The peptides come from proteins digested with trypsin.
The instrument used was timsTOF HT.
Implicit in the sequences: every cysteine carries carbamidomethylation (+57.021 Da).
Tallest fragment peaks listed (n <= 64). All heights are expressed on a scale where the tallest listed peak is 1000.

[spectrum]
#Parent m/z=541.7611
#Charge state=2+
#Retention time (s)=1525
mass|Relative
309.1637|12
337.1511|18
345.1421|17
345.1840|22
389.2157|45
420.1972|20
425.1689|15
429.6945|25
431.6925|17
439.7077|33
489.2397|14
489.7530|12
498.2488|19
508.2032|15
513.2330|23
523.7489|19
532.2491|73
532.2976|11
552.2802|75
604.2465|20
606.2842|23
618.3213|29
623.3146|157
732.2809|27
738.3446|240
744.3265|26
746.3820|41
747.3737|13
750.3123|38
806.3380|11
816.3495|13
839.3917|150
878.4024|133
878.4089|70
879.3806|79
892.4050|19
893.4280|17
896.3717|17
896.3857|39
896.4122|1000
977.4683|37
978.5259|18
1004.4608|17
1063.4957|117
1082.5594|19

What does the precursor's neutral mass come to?
Neutral mass = 2 × (m/z − 1.00728) = 1081.508 Da.

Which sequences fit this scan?
SVGTDAYNQK, 0.99

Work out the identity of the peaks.
389.2157	y3
552.2802	y4
623.3146	y5
738.3446	y6
839.3917	y7
420.1972	y7^2+
896.4122	y8
498.2488	y9^2+
606.2842	y5-NH3
878.4024	y8-H2O
879.3806	y8-NH3
439.7077	y8-H2O^2+
977.4683	y9-H2O
489.2397	y9-H2O^2+
513.2330	b6-H2O
345.1421	internal-GTDA

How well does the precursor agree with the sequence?
The calculated m/z is 541.7593, so the error is +3.4 ppm.

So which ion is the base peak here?
Ion: y8. m/z: 896.4122. Corresponds to the last 8 residues (GTDAYNQK), charge 1+.

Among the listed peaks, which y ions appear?
y3, y4, y5, y6, y7, y8 and y9.

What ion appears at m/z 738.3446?
For m/z 738.3446, the assignment is y6: the last 6 residues (DAYNQK), charge 1+.